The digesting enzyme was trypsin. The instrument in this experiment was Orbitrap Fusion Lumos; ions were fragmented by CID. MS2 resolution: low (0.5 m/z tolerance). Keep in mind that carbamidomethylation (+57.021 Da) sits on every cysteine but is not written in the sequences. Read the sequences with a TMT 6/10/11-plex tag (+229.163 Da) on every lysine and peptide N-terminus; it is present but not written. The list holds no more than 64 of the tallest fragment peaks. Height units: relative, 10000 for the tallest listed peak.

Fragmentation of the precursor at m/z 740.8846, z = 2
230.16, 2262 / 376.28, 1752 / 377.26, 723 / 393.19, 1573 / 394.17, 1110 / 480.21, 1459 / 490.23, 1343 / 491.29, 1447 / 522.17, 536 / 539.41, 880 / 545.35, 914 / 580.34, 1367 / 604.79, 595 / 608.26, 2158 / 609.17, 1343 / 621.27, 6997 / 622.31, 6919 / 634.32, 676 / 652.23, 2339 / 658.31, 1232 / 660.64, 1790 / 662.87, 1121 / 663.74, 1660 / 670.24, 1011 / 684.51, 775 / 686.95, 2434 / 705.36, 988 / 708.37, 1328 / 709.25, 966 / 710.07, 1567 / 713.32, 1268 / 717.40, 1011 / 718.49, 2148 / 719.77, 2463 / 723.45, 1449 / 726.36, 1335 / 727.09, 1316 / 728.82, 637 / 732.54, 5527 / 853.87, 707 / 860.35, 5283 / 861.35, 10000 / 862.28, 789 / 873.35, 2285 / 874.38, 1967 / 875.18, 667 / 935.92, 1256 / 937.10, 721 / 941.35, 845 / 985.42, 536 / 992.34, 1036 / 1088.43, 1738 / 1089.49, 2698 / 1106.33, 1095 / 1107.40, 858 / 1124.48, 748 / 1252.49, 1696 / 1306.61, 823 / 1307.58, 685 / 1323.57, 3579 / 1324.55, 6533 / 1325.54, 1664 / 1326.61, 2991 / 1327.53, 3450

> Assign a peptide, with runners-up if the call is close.
YSQHDMNK, confident

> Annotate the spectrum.
- 621.27: y(3)
- 860.35: b(5)
- 873.35: y(5)
- 608.26: b(3)
- 376.28: y(1)
- 1088.43: y(7)
- 393.19: b(1)
- 480.21: b(2)
- 580.34: a(3)
- 490.23: y(2)

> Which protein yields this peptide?
Annexin A1 (Anxa1, P10107), residues 243 to 250.

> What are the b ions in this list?
b1, b2, b3 and b5.

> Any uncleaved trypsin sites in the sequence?
There are none.